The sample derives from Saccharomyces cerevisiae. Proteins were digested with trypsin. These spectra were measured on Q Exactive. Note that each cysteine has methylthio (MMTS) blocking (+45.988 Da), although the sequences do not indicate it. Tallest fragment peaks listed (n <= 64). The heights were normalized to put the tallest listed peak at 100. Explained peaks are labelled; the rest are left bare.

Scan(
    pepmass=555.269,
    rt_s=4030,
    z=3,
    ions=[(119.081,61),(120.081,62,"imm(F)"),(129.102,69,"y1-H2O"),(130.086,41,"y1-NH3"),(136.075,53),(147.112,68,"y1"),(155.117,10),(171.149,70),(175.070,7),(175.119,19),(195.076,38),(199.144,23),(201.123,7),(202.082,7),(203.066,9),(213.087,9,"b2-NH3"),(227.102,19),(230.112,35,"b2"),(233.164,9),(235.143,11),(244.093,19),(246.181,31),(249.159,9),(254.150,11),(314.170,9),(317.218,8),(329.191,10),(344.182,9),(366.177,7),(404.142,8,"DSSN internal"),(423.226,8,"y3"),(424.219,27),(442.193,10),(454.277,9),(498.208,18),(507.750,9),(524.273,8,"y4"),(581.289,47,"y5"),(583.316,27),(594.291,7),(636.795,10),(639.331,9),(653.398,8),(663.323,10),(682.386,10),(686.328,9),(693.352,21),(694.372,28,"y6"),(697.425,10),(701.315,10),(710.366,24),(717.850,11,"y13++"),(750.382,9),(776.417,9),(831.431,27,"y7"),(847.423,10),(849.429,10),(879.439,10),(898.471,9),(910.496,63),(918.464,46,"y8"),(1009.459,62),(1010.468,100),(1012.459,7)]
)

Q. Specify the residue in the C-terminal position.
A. K, lysine.

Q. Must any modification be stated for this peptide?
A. No, there is none to report.

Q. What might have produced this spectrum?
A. TQDSSNISHIGTFEK
Certainty: confident

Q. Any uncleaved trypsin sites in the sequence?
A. There are none.

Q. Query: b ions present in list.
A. b2.

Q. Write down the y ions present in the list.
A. y1, y3, y4, y5, y6, y7, y8 and y13.